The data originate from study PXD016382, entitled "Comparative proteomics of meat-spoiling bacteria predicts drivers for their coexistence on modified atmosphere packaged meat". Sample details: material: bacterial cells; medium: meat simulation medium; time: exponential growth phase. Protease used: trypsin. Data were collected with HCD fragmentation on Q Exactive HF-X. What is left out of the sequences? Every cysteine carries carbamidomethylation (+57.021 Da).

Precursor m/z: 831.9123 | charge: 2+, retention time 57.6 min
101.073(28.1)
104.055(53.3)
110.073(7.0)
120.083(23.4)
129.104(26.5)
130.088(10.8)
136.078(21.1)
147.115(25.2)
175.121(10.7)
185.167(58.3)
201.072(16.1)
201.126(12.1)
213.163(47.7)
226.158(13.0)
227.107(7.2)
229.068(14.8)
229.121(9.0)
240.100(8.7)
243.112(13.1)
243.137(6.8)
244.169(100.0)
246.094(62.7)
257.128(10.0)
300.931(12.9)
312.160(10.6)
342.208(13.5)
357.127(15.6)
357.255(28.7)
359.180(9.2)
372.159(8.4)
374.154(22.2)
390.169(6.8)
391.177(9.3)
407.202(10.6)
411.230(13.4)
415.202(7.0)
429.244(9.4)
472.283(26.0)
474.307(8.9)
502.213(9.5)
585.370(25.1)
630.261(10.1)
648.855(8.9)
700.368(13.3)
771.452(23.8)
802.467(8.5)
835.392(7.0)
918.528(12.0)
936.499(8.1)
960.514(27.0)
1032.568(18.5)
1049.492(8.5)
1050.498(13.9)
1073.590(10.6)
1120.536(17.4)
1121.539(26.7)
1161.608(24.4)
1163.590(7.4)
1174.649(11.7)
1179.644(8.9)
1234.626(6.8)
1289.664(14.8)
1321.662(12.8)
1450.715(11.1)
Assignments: Imm-Q = 101.073; Imm-M = 104.055; Imm-F = 120.083; y1-H2O = 129.104; y1-NH3 = 130.088; y1 = 147.115; internal LD-CO = 201.126; y2-H2O = 226.158; b2-NH3 = 229.068; internal LD = 229.121; internal NQ = 243.112; y2 = 244.169; b2 = 246.094; internal QQ = 257.128; internal LDL = 342.208; b3-NH3 = 357.127; y3 = 357.255; internal QEN = 372.159; b3 = 374.154; internal WLD = 415.202; y4 = 472.283; b4 = 502.213; y5 = 585.370; y11-H2O++ = 700.368; y6 = 771.452; y7 = 918.528; y8 = 1032.568; y9 = 1161.608; y10 = 1289.664
Match: MNQQENFWLDLPK (near certain, 99%)
Modifications: none
Bond coverage: 11 of 12
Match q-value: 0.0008
Protein: tRNA-dihydrouridine synthase (dusC, A0A1D2KS62)
Protein's organism: Brochothrix thermosphacta
Observed mass: 1661.810 Da
Order not fixed by the main ion series: M1-N2